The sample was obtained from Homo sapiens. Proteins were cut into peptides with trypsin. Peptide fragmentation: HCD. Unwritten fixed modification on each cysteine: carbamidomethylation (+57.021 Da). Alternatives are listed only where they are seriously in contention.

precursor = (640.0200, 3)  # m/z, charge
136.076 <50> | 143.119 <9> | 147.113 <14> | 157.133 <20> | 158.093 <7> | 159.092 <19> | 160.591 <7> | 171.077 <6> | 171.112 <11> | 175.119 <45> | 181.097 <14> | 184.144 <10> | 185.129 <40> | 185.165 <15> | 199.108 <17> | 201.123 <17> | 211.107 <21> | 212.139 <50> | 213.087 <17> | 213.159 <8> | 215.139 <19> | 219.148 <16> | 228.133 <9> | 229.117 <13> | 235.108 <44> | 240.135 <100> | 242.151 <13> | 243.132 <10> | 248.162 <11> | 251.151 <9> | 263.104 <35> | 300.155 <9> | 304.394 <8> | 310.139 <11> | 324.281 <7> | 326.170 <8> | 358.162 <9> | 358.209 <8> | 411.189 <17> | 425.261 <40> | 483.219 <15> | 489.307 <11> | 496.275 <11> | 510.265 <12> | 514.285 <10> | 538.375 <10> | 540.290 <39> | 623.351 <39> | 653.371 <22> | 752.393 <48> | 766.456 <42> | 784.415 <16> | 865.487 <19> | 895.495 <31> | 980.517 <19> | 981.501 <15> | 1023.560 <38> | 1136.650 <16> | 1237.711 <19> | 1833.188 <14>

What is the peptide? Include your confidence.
{"(carb)-VQLPAETLQELLDLHR": 0.99}

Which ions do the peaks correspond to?
158.093: y1-NH3
175.119: y1
425.261: y3
540.290: y4
653.371: y5
766.456: y6
895.495: b8
1023.560: b9
1136.650: y9
1237.711: y10

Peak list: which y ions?
y1, y3, y4, y5, y6, y9 and y10.

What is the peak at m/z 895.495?
m/z 895.495 is labelled b8, which refers to the first 8 residues (VQLPAETL), charge 1+.